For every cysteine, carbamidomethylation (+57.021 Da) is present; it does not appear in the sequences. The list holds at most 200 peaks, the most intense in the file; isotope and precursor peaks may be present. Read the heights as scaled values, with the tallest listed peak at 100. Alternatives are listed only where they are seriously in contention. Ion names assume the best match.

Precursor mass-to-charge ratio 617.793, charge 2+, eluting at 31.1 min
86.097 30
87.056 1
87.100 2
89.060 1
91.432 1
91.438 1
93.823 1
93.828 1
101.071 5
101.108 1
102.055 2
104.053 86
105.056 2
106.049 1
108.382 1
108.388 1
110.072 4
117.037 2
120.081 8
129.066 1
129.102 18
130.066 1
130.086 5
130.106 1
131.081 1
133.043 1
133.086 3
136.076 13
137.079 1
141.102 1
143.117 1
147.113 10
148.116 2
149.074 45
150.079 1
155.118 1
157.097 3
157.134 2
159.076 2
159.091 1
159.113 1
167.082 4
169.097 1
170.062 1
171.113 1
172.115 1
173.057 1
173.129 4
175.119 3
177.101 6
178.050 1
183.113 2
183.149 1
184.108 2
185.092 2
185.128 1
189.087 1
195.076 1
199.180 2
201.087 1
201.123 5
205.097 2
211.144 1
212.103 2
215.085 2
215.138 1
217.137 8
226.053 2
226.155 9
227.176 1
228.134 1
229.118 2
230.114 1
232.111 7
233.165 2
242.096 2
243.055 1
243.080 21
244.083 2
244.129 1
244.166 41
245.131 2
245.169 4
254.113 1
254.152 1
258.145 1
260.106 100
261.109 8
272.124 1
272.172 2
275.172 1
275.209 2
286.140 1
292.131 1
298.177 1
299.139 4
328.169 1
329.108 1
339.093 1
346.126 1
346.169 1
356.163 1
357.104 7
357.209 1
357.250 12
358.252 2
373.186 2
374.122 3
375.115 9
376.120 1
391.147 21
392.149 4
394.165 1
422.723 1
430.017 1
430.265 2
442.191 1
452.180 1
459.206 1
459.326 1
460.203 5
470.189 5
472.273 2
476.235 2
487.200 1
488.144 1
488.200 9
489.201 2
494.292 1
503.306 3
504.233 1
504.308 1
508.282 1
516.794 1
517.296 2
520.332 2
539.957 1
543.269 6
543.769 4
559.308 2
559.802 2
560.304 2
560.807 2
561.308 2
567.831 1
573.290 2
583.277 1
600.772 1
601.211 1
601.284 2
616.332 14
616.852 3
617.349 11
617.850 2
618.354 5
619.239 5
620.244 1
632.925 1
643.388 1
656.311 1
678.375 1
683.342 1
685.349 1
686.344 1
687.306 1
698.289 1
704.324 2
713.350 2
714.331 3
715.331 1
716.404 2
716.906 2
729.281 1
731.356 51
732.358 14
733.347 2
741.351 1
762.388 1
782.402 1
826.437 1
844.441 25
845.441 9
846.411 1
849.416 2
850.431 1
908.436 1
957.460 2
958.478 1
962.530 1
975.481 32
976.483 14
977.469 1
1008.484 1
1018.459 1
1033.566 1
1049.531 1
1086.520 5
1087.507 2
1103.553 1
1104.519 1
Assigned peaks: 260.106 -> b(2) | 104.053 -> imm M | 731.356 -> y(7) | 244.166 -> y(2) | 975.481 -> y(9) | 86.097 -> imm L/I | 844.441 -> y(8) | 243.080 -> b(2)-NH3 | 391.147 -> b(3) | 129.102 -> y(1)-H2O | 732.358 -> y(7) M+1 | 976.483 -> y(9) M+1 | 357.250 -> y(3) | 147.113 -> y(1) | 845.441 -> y(8) M+1 | 226.155 -> y(2)-H2O | 375.115 -> internal-N(deam)GSD | 261.109 -> b(2) M+1 | 217.137 -> internal-MI-CO | 232.111 -> a(2) | 543.269 -> y(10)-H2O²⁺ | 1086.520 -> y(10)-NH3 | 130.086 -> y(1)-NH3 | 101.071 -> imm Q | 201.123 -> internal-IN(deam)-CO | 543.769 -> y(10)-H2O²⁺ M+1 | 392.149 -> b(3) M+1 | 245.169 -> y(2) M+1 | 374.122 -> b(3)-NH3 | 714.331 -> y(7)-NH3 | 472.273 -> y(4) | 559.308 -> y(5) | 105.056 -> imm M M+1 | 476.235 -> a(4) | 713.350 -> y(7)-H2O | 244.083 -> b(2)-NH3 M+1 | 245.131 -> internal-MI | 229.118 -> internal-IN(deam) | 87.100 -> imm L/I M+1 | 358.252 -> y(3) M+1 | 242.096 -> b(2)-H2O | 148.116 -> y(1) M+1 | 826.437 -> y(8)-H2O | 715.331 -> y(7)-NH3 M+1 | 211.144 -> internal-LP | 130.106 -> y(1)-H2O M+1 | 422.723 -> y(8)²⁺ | 376.120 -> internal-N(deam)GSD M+1 | 101.108 -> imm K | 504.233 -> b(4) | 173.057 -> internal-N(deam)G | 286.140 -> internal-IN(deam)G | 487.200 -> b(4)-NH3 | 183.149 -> internal-LP-CO
Interpretation: MQMIN(deam)GSDLPK
Estimated probability: 0.98
Modified residues: deamidation on N5
Molecular formula: C51H87N13O18S2
Theoretical neutral mass: 1233.5733 Da
Bond coverage: 8 of 10
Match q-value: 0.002
Organism: Mus musculus
Order not fixed by the main ion series: M1-Q2, N5-G6

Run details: The sample was prepared from Mus musculus. Sample conditions: strain: B16F10; material: cells; genotype: stable expression of TurboID-MFN2; extract: streptavidin pull-down of biotinylated proteins. Proteins were digested with trypsin. Acquired on Q Exactive with HCD.